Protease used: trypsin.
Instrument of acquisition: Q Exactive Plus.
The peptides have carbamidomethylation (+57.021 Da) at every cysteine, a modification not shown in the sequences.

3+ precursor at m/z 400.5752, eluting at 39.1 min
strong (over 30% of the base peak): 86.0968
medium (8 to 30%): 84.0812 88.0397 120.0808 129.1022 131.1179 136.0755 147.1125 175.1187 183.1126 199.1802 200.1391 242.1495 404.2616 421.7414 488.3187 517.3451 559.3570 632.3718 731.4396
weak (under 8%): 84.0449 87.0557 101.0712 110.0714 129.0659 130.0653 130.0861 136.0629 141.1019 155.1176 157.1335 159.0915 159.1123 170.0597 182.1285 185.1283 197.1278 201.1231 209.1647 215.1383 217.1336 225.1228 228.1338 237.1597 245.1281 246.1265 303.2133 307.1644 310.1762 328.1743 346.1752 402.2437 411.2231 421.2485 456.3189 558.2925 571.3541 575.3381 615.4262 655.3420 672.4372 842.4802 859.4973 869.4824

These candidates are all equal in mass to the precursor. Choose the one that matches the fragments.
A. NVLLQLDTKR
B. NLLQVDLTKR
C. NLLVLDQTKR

Option B.

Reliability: very strong
Interpreted peaks: Q-17 immonium (84.0449); K-17 immonium (84.0812); L/I immonium (86.0968); a1 (87.0557); D immonium (88.0397); Q immonium (101.0712); y1 (175.1187); internal-LT-18 (197.1278); a2 (200.1391); internal-LT (215.1383); b2 (228.1338); internal-LQ (242.1495); y2 (303.2133); y3 (404.2616); y7-18(2+) (421.2485); y7-17(2+) (421.7414); y4 (517.3451); y5 (632.3718); y6 (731.4396); y7 (859.4973)